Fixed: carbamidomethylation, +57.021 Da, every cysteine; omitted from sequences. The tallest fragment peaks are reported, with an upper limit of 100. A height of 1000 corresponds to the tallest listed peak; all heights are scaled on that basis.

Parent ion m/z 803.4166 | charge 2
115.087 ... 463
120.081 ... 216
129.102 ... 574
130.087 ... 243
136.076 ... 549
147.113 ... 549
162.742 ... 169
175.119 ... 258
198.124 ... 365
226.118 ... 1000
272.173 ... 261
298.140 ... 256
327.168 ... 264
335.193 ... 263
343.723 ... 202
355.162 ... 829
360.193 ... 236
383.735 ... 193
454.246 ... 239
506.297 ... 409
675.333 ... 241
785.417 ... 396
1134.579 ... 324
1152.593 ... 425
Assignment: PQEVPQRPAMHTSK
Assignment confidence: 90%
Mods: none
Elemental formula: C68H112N22O21S
Matched intensity: 57%
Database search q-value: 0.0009
Order taken from the database: P1-Q2, P5-M10, T12-S13
Matched peaks:
y1-H2O 129.102
y1-NH3 130.087
y1 147.113
a2 198.124
b2 226.118
a3 327.168
y3 335.193
b3 355.162
y4-H2O 454.246
b10 1134.579
y10 1152.593

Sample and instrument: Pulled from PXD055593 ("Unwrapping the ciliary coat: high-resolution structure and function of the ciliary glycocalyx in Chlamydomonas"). Organism of origin: Chlamydomonas reinhardtii. The study characterises the ciliary glycocalyx of Chlamydomonas reinhardtii, whose main component is the mucin-like glycoprotein FMG1B, using cryo-EM, cryo-ET and proteomics, and compares wild type with fmg1b and fmg1a-fmg1b mutants. The runs deposited here are in-source CID LC-MS/MS analyses of isolated cilia from the wild-type strain, used to identify N-glycosites of FMG1B. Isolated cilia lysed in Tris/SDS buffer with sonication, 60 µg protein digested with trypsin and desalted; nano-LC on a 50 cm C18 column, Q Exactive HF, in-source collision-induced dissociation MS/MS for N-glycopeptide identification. The sample: strain: M32; genotype: wild type; material: isolated cilia. Proteolytic enzyme: trypsin. Run on Q Exactive HF, fragmented with HCD.